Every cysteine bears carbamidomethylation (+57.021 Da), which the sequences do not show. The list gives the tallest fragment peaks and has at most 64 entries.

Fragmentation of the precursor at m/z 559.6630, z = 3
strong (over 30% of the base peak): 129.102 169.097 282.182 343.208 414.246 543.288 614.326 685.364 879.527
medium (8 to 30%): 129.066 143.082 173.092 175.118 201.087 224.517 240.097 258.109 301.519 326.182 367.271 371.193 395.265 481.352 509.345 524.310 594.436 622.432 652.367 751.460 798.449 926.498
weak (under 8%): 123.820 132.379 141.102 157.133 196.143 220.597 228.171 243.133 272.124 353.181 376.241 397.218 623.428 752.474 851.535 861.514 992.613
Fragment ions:
685.364 → y7
614.326 → y6
414.246 → y4
282.182 → PAL internal
543.288 → y5
879.527 → b8
169.097 → PA internal
343.208 → y3
326.182 → y3-NH3
175.118 → y1
622.432 → b6
509.345 → b5
798.449 → y8
395.265 → PALI internal
240.097 → EQ-H2O internal
652.367 → PALIEQ internal
524.310 → PALIE internal
201.087 → AE internal
751.460 → b7
173.092 → AE-CO internal
481.352 → a5
258.109 → EQ internal
926.498 → y9
594.436 → a6
371.193 → IEQ internal
143.082 → AA internal
228.171 → b2
243.133 → IE internal
397.218 → y4-NH3
353.181 → IEQ-H2O internal
141.102 → PA-CO internal
861.514 → b8-H2O
272.124 → AAE internal
992.613 → b9
851.535 → a8
376.241 → b7^2
Top candidate: KVPALIEQLAAEAPAR (0.99)
Error: +3.0 ppm; Cleavages seen: 11 of 15; Stretches of unproven order: K1-V2, P3-L5, P14-A15

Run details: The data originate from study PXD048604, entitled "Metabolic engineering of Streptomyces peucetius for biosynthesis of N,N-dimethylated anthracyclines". The analysed material came from Streptomyces peucetius subsp. caesius. Proteolytic enzyme: trypsin. Run on Q Exactive HF, fragmented with HCD.